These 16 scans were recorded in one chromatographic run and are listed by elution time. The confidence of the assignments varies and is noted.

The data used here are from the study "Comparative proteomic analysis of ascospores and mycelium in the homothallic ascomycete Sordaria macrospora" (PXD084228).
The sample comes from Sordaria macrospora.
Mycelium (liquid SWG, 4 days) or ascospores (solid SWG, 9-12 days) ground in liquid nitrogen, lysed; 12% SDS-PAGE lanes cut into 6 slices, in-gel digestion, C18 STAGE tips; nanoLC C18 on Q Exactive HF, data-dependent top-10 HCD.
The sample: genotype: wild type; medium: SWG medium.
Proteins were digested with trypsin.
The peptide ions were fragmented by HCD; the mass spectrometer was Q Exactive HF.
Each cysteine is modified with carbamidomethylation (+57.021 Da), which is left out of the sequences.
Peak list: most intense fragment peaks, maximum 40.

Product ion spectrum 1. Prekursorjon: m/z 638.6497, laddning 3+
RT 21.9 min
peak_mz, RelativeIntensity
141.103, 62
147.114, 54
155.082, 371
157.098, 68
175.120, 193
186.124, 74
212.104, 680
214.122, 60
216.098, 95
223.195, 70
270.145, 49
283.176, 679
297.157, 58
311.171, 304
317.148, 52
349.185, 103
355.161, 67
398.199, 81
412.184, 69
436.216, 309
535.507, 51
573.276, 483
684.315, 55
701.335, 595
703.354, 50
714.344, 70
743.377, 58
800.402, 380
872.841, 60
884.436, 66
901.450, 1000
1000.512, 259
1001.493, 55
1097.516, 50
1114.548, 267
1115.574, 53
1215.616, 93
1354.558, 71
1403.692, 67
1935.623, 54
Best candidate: (+27.99)-TAPGGVSTTNVTVQHSSSR 80%
Peak annotations: 175.120 [y(1)+ +R] | 349.185 [y(3)+ +SS] | 436.216 [y(4)+ +S] | 573.276 [y(5)+ +H] | 701.335 [y(6)+ +Q] | 800.402 [y(7)+ +V] | 901.450 [y(8)+ +T] | 1000.512 [y(9)+ +V] | 1215.616 [y(11)+ +TN] | 1403.692 [y(13)+ +ST] | 355.161 [b(4)+] | 412.184 [b(5)+ +G] | 1114.548 [b(12)+] | 684.315 [y(6)-NH3+] | 743.377 [y(14)-NH3++] | 1097.516 [b(12)-NH3+] | 270.145 [a(3)+] | 155.082 [int(PG)] | 157.098 [int(GV)] | 212.104 [int(PGG)] | 216.098 [int(TN)] | 311.171 [int(PGGV)] | 317.148 [int(TTN)]

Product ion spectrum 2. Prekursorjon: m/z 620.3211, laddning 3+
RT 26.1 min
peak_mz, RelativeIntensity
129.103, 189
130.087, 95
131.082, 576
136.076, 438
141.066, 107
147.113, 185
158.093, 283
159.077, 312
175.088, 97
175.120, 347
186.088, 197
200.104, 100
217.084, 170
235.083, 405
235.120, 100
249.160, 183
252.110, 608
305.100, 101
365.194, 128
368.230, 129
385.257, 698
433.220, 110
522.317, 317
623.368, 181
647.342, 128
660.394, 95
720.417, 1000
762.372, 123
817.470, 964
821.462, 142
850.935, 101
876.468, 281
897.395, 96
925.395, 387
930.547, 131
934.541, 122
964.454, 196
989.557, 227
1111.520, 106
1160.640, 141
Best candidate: SATDVAQTELTPTHPIR + a sodium ion in place of a proton (+21.982 Da) (site open) 90%
Peak annotations: 175.120 [y(1)+ +R] | 385.257 [y(3)+ +PI] | 522.317 [y(4)+ +H] | 623.368 [y(5)+ +T] | 720.417 [y(6)+ +P] | 821.462 [y(7)+ +T] | 934.541 [y(8)+ +L] | 850.935 [y(15)++] | 159.077 [b(2)+ +SA] | 925.395 [b(9)+] | 158.093 [y(1)-NH3+] | 368.230 [y(3)-NH3+] | 141.066 [b(2)-H2O+] | 131.082 [a(2)+] | 897.395 [a(9)+] | 200.104 [int(AQ)] | 217.084 [int(TD)] | 235.120 [int(HP)] | 433.220 [int(PTHP)]

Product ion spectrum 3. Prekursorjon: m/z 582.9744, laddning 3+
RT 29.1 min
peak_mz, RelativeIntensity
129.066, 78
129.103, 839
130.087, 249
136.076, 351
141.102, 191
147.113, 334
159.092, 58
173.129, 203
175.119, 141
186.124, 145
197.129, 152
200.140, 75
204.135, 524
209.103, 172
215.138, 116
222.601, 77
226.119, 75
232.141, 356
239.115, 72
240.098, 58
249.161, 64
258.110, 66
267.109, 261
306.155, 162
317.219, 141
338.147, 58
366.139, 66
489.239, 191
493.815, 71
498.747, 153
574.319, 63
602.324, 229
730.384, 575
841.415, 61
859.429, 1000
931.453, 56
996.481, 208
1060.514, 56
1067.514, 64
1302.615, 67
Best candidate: (+27.99)-TDKDGRPVYIEQLGK 30%
Peak annotations: 147.113 [y(1)+ +K] | 204.135 [y(2)+ +G] | 317.219 [y(3)+ +L] | 574.319 [y(5)+ +EQ] | 1060.514 [b(9)+] | 129.103 [y(1)-H2O+] | 130.087 [y(1)-NH3+] | 186.124 [y(2)-H2O+] | 602.324 [int(PVYIE)] | 136.076 [immonium Y]

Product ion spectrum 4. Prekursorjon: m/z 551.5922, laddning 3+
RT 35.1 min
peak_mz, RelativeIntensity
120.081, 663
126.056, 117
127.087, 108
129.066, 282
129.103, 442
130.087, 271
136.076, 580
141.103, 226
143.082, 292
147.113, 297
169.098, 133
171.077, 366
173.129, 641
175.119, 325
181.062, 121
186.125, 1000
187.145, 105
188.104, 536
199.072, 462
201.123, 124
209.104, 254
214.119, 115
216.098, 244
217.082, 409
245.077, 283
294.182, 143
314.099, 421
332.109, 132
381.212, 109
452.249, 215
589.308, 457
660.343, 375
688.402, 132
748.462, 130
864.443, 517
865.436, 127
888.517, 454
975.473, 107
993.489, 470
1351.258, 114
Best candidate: NTDESIEGFAHASFK 99%
Peak annotations: 147.113 [y(1)+ +K] | 294.182 [y(2)+ +F] | 381.212 [y(3)+ +S] | 452.249 [y(4)+ +A] | 589.308 [y(5)+ +H] | 660.343 [y(6)+ +A] | 864.443 [y(8)+ +GF] | 993.489 [y(9)+ +E] | 216.098 [b(2)+ +NT] | 129.103 [y(1)-H2O+] | 130.087 [y(1)-NH3+] | 975.473 [y(9)-H2O+] | 199.072 [b(2)-NH3+] | 314.099 [b(3)-NH3+] | 188.104 [a(2)+] | 173.129 [int(SI-CO)] | 201.123 [int(SI)] | 209.104 [int(AH)] | 217.082 [int(TD)] | 245.077 [int(DE)] | 332.109 [int(DES)] | 120.081 [immonium F]

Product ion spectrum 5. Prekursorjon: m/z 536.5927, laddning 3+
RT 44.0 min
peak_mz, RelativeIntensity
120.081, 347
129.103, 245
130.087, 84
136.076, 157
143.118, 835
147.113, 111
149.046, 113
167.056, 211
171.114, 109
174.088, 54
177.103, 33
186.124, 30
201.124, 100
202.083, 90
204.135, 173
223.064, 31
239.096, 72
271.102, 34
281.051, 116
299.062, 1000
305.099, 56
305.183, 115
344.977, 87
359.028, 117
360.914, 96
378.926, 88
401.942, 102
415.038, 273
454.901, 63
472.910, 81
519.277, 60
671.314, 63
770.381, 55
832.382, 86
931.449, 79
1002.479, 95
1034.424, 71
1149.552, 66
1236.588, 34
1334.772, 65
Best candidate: GINSSFAVYQDVTGK with a sodium ion in place of a proton (+21.982 Da) (unlocalised) 90%
Peak annotations: 147.113 [y(1)+ +K] | 204.135 [y(2)+ +G] | 305.183 [y(3)+ +T] | 832.382 [y(7)+] | 931.449 [y(8)+ +V] | 1002.479 [y(9)+ +A] | 1149.552 [y(10)+ +F] | 1236.588 [y(11)+ +S] | 171.114 [b(2)+ +GI] | 129.103 [y(1)-H2O+] | 130.087 [y(1)-NH3+] | 186.124 [y(2)-H2O+] | 143.118 [a(2)+] | 174.088 [int(NS-CO)] | 201.124 [int(VT)] | 202.083 [int(NS)] | 120.081 [immonium F] | 136.076 [immonium Y]

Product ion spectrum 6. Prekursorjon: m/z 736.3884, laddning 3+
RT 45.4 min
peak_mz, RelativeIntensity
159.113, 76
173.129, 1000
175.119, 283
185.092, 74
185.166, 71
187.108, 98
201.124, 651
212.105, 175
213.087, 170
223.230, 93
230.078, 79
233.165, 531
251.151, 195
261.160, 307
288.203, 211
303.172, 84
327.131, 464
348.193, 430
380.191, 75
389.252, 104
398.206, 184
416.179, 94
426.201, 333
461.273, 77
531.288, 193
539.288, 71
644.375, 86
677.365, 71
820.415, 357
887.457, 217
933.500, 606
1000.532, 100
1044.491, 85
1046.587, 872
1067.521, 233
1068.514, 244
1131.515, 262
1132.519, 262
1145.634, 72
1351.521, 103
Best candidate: IHETPVLTNTTLDQLASTPR 90%
Peak annotations: 175.119 [y(1)+ +R] | 531.288 [y(5)+] | 644.375 [y(6)+ +L] | 887.457 [y(8)+ +DQ] | 1000.532 [y(9)+ +L] | 251.151 [b(2)+ +IH] | 380.191 [b(3)+ +E] | 677.365 [b(6)+ +TPV]

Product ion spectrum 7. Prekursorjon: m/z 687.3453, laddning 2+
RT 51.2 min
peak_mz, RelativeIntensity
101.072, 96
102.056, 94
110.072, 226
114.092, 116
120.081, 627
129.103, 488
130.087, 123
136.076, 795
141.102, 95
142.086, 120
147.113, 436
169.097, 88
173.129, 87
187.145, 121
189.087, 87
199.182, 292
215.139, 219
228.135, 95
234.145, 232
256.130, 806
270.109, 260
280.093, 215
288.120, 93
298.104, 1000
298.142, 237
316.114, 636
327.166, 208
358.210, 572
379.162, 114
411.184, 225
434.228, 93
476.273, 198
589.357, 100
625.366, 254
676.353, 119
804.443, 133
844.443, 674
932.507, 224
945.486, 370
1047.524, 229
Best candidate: (+27.99)-ADTLTPAELAESK 85%
Peak annotations: 147.113 [y(1)+ +K] | 234.145 [y(2)+ +S] | 434.228 [y(4)+ +AE] | 676.353 [y(6)+ +EL] | 844.443 [y(8)+ +PA] | 945.486 [y(9)+ +T] | 316.114 [b(3)+ +(+27.99)-ADT] | 129.103 [y(1)-H2O+] | 130.087 [y(1)-NH3+] | 298.104 [b(3)-H2O+] | 411.184 [b(4)-H2O+] | 288.120 [a(3)+] | 298.142 [int(PAE)] | 102.056 [immonium E]

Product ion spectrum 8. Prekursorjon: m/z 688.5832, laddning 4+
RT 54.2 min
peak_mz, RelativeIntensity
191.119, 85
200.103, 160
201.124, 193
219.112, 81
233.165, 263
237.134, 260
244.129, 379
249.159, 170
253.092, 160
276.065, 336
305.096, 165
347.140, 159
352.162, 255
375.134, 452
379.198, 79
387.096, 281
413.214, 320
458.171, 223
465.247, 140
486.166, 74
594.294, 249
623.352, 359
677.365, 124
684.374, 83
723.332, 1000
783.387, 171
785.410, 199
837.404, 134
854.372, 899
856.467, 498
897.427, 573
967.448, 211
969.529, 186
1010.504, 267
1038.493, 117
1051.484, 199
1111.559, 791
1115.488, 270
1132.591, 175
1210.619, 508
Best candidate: VHDLEEMLAQCDVVTINCPLHEK via the M+1 peak 98%
Peak annotations: 413.214 [y(3)+ +HEK] | 623.352 [y(5)+ +PL] | 783.387 [y(6)+ +C] | 897.427 [y(7)+ +N] | 1010.504 [y(8)+ +I] | 1111.559 [y(9)+ +T] | 1210.619 [y(10)+ +V] | 237.134 [b(2)+ +VH] | 352.162 [b(3)+ +D] | 465.247 [b(4)+ +L] | 594.294 [b(5)+ +E] | 723.332 [b(6)+ +E] | 854.372 [b(7)+ +M] | 967.448 [b(8)+ +L] | 1038.493 [b(9)+ +A] | 200.103 [int(AQ)] | 201.124 [int(VT)] | 253.092 [int(HD)] | 276.065 [int(CD)] | 375.134 [int(CDV)]

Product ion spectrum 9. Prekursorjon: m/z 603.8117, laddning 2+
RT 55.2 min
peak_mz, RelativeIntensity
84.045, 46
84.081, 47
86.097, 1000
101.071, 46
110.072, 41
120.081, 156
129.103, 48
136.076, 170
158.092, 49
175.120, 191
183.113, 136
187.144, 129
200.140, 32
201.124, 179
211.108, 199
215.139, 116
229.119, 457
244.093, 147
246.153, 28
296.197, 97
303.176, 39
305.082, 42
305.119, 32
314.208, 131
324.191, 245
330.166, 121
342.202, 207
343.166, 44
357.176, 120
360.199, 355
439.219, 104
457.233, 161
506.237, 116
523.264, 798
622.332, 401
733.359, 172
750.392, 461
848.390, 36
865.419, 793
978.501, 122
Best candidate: (+27.99)-VTLDQVYGGAR 85%
Peak annotations: 175.120 [y(1)+ +R] | 246.153 [y(2)+ +A] | 303.176 [y(3)+ +G] | 360.199 [y(4)+ +G] | 523.264 [y(5)+ +Y] | 622.332 [y(6)+ +V] | 750.392 [y(7)+ +Q] | 865.419 [y(8)+ +D] | 978.501 [y(9)+ +L] | 229.119 [b(2)+ +(+27.99)-VT] | 342.202 [b(3)+ +L] | 457.233 [b(4)+ +D] | 158.092 [y(1)-NH3+] | 506.237 [y(5)-NH3+] | 733.359 [y(7)-NH3+] | 848.390 [y(8)-NH3+] | 211.108 [b(2)-H2O+] | 324.191 [b(3)-H2O+] | 439.219 [b(4)-H2O+] | 201.124 [a(2)+] | 314.208 [a(3)+] | 187.144 [int(TL-CO)] | 215.139 [int(TL)] | 244.093 [int(DQ)] | 330.166 [int(TLD)] | 357.176 [int(LDQ)] | 84.045 [immonium Q-NH3] | 86.097 [immonium L/I] | 101.071 [immonium Q] | 136.076 [immonium Y]

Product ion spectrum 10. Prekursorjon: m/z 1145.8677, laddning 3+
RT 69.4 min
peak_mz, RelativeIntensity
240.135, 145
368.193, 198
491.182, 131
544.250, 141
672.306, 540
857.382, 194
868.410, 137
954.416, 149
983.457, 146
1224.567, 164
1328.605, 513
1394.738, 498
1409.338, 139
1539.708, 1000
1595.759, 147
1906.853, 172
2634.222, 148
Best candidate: GGFGGAPGAPPSFDANQPAAQPNPFTDFATSGTER via the M+1 peak 55%
Peak annotations: 868.410 [y(8)+] | 983.457 [y(9)+ +D] | 1328.605 [y(12)+ +PFT] | 1539.708 [y(14)+ +PN] | 544.250 [b(7)+] | 672.306 [b(9)+ +GA] | 240.135 [int(PAA)] | 368.193 [int(QPAA)]

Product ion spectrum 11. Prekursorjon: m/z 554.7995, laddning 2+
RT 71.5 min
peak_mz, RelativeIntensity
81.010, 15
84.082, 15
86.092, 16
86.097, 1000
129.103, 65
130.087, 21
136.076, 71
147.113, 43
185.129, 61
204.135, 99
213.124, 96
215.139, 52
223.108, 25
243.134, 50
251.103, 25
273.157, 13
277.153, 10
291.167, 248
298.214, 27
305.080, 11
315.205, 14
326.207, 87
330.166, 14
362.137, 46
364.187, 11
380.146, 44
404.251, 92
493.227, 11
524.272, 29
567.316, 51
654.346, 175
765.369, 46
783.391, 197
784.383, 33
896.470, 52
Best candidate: (+27.99)-AIIESYLSGK 85%
Peak annotations: 147.113 [y(1)+ +K] | 204.135 [y(2)+ +G] | 291.167 [y(3)+ +S] | 404.251 [y(4)+ +L] | 567.316 [y(5)+ +Y] | 654.346 [y(6)+ +S] | 783.391 [y(7)+ +E] | 896.470 [y(8)+ +I] | 213.124 [b(2)+ +(+27.99)-AI] | 326.207 [b(3)+ +I] | 129.103 [y(1)-H2O+] | 130.087 [y(1)-NH3+] | 273.157 [y(3)-H2O+] | 524.272 [b(5)-H2O+] | 185.129 [a(2)+] | 298.214 [a(3)+] | 215.139 [int(IE-CO)] | 223.108 [int(SY-CO)] | 243.134 [int(IE)] | 251.103 [int(SY)] | 277.153 [int(YL)] | 330.166 [int(IES)] | 362.137 [int(ESY-H2O)] | 364.187 [int(SYL)] | 380.146 [int(ESY)] | 493.227 [int(IESY)] | 84.082 [immonium K-NH3] | 86.097 [immonium L/I] | 136.076 [immonium Y]

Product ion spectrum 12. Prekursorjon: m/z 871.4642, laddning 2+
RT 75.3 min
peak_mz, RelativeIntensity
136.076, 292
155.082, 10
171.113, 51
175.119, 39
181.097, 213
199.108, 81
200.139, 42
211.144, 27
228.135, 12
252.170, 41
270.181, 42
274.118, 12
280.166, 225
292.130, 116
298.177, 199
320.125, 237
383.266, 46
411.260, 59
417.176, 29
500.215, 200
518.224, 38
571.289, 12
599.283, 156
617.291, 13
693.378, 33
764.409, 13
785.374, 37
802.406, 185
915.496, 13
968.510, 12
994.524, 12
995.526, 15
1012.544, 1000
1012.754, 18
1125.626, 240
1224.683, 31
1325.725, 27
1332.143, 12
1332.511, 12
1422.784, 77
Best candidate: (+27.99)-AGYPTVIPIPGATTAER 85%
Peak annotations: 175.119 [y(1)+ +R] | 802.406 [y(8)+] | 915.496 [y(9)+ +I] | 1012.544 [y(10)+ +P] | 1125.626 [y(11)+ +I] | 1224.683 [y(12)+ +V] | 1325.725 [y(13)+ +T] | 1422.784 [y(14)+ +P] | 320.125 [b(3)+ +(+27.99)-AGY] | 417.176 [b(4)+ +P] | 518.224 [b(5)+ +T] | 617.291 [b(6)+ +V] | 785.374 [y(8)-NH3+] | 994.524 [y(10)-H2O+] | 995.526 [y(10)-NH3+] | 500.215 [b(5)-H2O+] | 599.283 [b(6)-H2O+] | 292.130 [a(3)+] | 155.082 [int(PG)] | 171.113 [int(PT-CO)] | 181.097 [int(PT-H2O)] | 199.108 [int(PT)] | 211.144 [int(IP)] | 280.166 [int(PTV-H2O)] | 298.177 [int(PTV)] | 411.260 [int(PTVI)] | 136.076 [immonium Y]

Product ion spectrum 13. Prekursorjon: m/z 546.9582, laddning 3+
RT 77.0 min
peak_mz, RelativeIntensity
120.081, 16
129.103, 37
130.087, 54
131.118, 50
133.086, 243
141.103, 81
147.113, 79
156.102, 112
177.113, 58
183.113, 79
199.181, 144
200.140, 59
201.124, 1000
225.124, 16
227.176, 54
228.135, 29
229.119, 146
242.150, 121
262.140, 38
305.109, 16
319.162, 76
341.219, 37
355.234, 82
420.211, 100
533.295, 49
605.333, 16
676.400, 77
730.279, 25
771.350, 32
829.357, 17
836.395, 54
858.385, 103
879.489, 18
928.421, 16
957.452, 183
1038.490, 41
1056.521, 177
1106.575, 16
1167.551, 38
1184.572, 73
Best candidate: DIILQVVSSEITGDK plus a sodium ion in place of a proton (+21.982 Da), site not determined 90%
Peak annotations: 147.113 [y(1)+ +K] | 262.140 [y(2)+ +D] | 319.162 [y(3)+ +G] | 420.211 [y(4)+ +T] | 533.295 [y(5)+ +I] | 771.350 [y(7)+ +SE(+21.98)] | 858.385 [y(8)+ +S] | 957.452 [y(9)+ +V] | 1056.521 [y(10)+ +V] | 1184.572 [y(11)+ +Q] | 229.119 [b(2)+ +DI] | 1106.575 [b(10)+] | 129.103 [y(1)-H2O+] | 130.087 [y(1)-NH3+] | 1167.551 [y(11)-NH3+] | 201.124 [a(2)+] | 199.181 [int(II-CO)] | 200.140 [int(QV-CO)] | 227.176 [int(II)] | 228.135 [int(QV)] | 242.150 [int(LQ)] | 341.219 [int(LQV)] | 355.234 [int(ILQ)]

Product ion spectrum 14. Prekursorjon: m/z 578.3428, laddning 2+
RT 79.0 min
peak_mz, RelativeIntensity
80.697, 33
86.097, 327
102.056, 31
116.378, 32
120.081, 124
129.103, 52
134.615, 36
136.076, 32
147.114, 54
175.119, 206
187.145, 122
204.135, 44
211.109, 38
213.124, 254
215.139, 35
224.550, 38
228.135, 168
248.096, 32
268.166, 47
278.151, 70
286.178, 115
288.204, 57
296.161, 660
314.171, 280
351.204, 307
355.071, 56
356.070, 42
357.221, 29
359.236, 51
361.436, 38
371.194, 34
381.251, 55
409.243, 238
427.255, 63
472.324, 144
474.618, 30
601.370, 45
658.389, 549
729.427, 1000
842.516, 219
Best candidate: (+27.99)-IATIAGEIALR 90%
Peak annotations: 175.119 [y(1)+ +R] | 288.204 [y(2)+ +L] | 359.236 [y(3)+ +A] | 472.324 [y(4)+ +I] | 601.370 [y(5)+ +E] | 658.389 [y(6)+ +G] | 729.427 [y(7)+ +A] | 842.516 [y(8)+ +I] | 213.124 [b(2)+ +(+27.99)-IA] | 314.171 [b(3)+ +T] | 427.255 [b(4)+ +I] | 296.161 [b(3)-H2O+] | 409.243 [b(4)-H2O+] | 286.178 [a(3)+] | 187.145 [int(TI-CO)] | 215.139 [int(TI)] | 371.194 [int(IAGE)] | 86.097 [immonium L/I] | 102.056 [immonium E]

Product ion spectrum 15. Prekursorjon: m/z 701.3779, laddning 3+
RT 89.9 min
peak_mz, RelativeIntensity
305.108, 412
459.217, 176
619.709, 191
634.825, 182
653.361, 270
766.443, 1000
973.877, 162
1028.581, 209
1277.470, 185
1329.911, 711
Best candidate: GNPFVETTLNYVLTYITR via the M+1 peak 55%
Peak annotations: 653.361 [y(5)+] | 766.443 [y(6)+ +L] | 1028.581 [y(8)+ +YV]

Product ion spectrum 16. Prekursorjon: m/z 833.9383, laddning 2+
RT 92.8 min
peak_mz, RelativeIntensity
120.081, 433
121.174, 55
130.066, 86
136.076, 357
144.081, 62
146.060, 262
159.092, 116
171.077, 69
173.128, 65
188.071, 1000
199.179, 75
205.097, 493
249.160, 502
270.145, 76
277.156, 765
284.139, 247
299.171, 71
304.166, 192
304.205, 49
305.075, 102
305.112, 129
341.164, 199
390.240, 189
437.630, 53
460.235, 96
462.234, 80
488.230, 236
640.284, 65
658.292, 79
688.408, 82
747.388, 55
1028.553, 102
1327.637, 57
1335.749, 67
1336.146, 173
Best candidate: LYLINAPWGFSTVW 90%
Peak annotations: 205.097 [y(1)+ +W] | 304.166 [y(2)+ +V] | 277.156 [b(2)+ +LY] | 390.240 [b(3)+ +L] | 688.408 [b(6)+ +INA] | 1028.553 [b(9)+ +PWG] | 249.160 [a(2)+] | 284.139 [int(PW)] | 299.171 [int(INA)] | 341.164 [int(PWG)] | 488.230 [int(PWGF)] | 120.081 [immonium F] | 136.076 [immonium Y] | 159.092 [immonium W]